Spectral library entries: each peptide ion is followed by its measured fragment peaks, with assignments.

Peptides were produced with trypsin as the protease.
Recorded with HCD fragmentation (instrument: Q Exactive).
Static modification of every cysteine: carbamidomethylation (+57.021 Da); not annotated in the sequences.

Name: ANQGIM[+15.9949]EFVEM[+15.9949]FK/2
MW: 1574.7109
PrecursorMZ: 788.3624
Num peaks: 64
120.08 23 F immonium
129.10 30 y1-H2O
130.09 17 y1-NH3
141.07 24
147.11 39 y1
158.09 17 a2
169.06 38 b2-NH3
186.09 100 b2
188.10 17
198.09 17
203.11 31
216.10 23
243.11 32 NQ internal
254.15 17
277.09 34 M[+15.9949]E internal
282.14 14
294.18 47 y2
297.12 44 b3-NH3
299.17 18 QGI internal
300.13 15 NQG internal
309.12 16
311.10 13
314.15 32 b3
328.12 25
354.14 64 b4-NH3
371.17 40 b4
377.22 28 y3-CH4SO
422.20 23
424.15 19 M[+15.9949]EF internal
429.18 25
439.23 15
441.22 60 y3
467.22 12 b5-NH3
488.25 20
506.26 45 y4-CH4SO
523.22 14 M[+15.9949]EFV internal
552.25 25 y4-H2O
558.22 23
570.26 89 y4
601.35 15
605.33 29 y5-CH4SO
654.82 43
669.33 58 y5
686.81 32 y11-H2O++
752.40 40 y6-CH4SO
755.95 55
758.41 17
812.99 12
816.40 44 y6
881.44 36 y7-CH4SO
932.48 23
945.43 45 y7
964.48 59
985.03 24
1028.47 93 y8-CH4SO
1041.58 13
1045.55 17
1092.47 47 y8
1134.58 45
1135.57 20
1141.55 23
1198.58 62 y10-CH4SO
1201.67 12
1262.58 31 y10
ID confidence: 99%

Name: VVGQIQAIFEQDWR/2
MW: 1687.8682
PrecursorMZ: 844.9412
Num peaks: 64
110.07 10
120.08 9 F immonium
129.07 6
129.10 13
136.08 11
169.06 7
171.11 10
171.15 60 a2
175.12 22 y1
185.16 14
186.09 50 GQ internal
197.13 9
199.14 56 b2
200.10 6 QA internal
213.16 10
214.16 6 QI-CO internal
226.12 11
242.15 14 QI internal
254.15 8
256.17 6 b3
271.14 5
273.19 23
283.14 12
285.16 30 VGQ internal
299.17 16 GQI internal
310.18 11
313.19 14 IQA internal
356.23 7 a4
361.20 100 y2
370.13 8
370.25 5
382.21 7
384.22 31 b4
398.24 13 VGQI internal
476.23 7 y3
483.29 6
497.31 9 b5
506.30 14
593.33 5
601.34 6
604.28 17 y4
733.33 17 y5
755.95 6
756.44 6
758.41 11
812.49 5
812.99 11
880.39 58 y6
920.50 12
932.48 12
984.54 13
991.52 6
993.48 40 y7
1041.58 5
1045.56 10
1046.55 7
1064.51 54 y8
1120.55 6
1174.55 8 y9-H2O
1175.55 20 y9-NH3
1192.57 65 y9
1201.68 7
1305.66 32 y10
1490.73 16 y12
ID confidence: 99%

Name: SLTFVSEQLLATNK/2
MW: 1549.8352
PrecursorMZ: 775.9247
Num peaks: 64
110.07 13
120.08 37 F immonium
129.10 21 y1-H2O
130.06 9
130.09 10 y1-NH3
136.08 12
147.11 15 y1
159.09 21
173.13 100 a2
175.12 6
183.15 10
187.11 7 VS internal
201.12 68 b2
203.12 5
211.14 15
215.14 8 LT internal
217.08 7 SE internal
219.15 14
221.13 52 TF-CO internal
225.10 5
226.12 9
227.17 7 LL internal
231.11 9 TF-H2O internal
244.13 9 y2-NH3
249.12 46 TF internal
256.17 5
261.15 28 y2
284.16 69 b3-H2O
302.17 42 b3
344.19 6 y3-H2O
345.14 20 SEQ internal
348.19 10 TFV internal
353.18 6
362.20 38 y3
403.23 16
413.21 8
415.23 12 y4-H2O
417.21 8
431.23 37 b4-H2O
433.24 63 y4
449.24 8 b4
458.22 17 SEQL internal
488.26 7
520.31 6
530.30 7 b5-H2O
546.32 32 y5
548.31 6
571.31 9
642.35 11
659.41 13 y6
690.31 6
770.44 9 y7-NH3
787.47 13 y7
916.51 15 y8
917.46 9
985.53 7 y9-H2O
986.52 8 y9-NH3
1003.54 81 y9
1080.49 9
1084.59 5
1102.61 43 y10
1227.57 7
1249.67 15 y11
1350.72 8 y12
ID confidence: 99%

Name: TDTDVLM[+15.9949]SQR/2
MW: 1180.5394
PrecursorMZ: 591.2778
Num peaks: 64
110.07 6
114.04 4
120.08 5
129.07 15
129.10 16
130.09 15
136.08 11
145.10 8
147.11 24
171.08 37
173.06 8
175.12 26 y1
185.16 4
187.11 18 DV-CO internal
189.09 42 a2
199.07 10 b2-H2O
201.12 7
215.10 12 DV internal
217.08 100 b2
235.14 5
246.18 9
272.13 4
298.14 5 TDV-H2O internal
299.14 3
300.12 7 b3-H2O
303.18 6 y2
314.10 7 DTD-H2O internal
316.15 10 TDV internal
318.13 9 b3
332.11 6 DTD internal
373.18 3 y3-NH3
390.21 29 y3
397.14 4
415.15 16 b4-H2O
431.17 4
433.16 18 b4
473.25 27 y4-CH4SO
486.22 4
504.23 4
514.21 4 b5-H2O
533.04 5
537.24 36 y4
546.04 5
573.29 4
574.28 8
576.04 10
577.03 4
586.33 60 y5-CH4SO
642.38 5
649.33 4
650.21 4
650.33 62 y5
685.40 29 y6-CH4SO
749.40 22 y6
753.41 4
789.39 4
797.40 4
800.42 31 y7-CH4SO
864.42 23 y7
901.47 35 y8-CH4SO
903.46 4
965.47 17 y8
1016.50 5 y9-CH4SO
1080.51 3 y9
ID confidence: 99%

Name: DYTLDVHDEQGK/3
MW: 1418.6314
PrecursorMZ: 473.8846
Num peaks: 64
110.07 17 H immonium
120.08 5
129.10 21 y1-H2O
130.09 10 y1-NH3
135.07 3
136.08 44 Y immonium
144.08 40
146.06 7
147.11 13 y1
169.13 9
171.09 8
175.12 10
182.06 4
186.12 4 y2-H2O
187.11 9 y2-NH3
187.14 47 TL-CO internal
188.07 5
191.08 9
197.13 5 TL-H2O internal
204.13 17 y2
206.08 9
215.14 12 TL internal
217.08 4 DE-CO internal
229.12 4 LD internal
233.09 10
237.13 5 VH internal
245.08 4 DE internal
251.10 100 a2
253.09 7 HD internal
279.10 7 b2
297.09 4
304.16 6
310.18 3
315.17 5 y3-NH3
330.17 14 TLD internal
332.19 5 y3
352.16 5 DVH internal
357.16 16 y6++
363.65 3
406.70 10 y7++
417.18 4
418.21 17
441.19 3
443.22 4 y4-H2O
458.21 6
461.23 9 y4
464.21 11 y8++
467.19 4 DVHD internal
503.28 5
520.75 7 y9++
535.23 4
571.28 7 y10++
576.26 19 y5
596.23 4
634.30 6
639.30 8
713.32 19 y6
724.28 3
738.36 9
749.32 5
787.30 3
812.39 6 y7
835.42 7
927.42 14 y8
ID confidence: 99%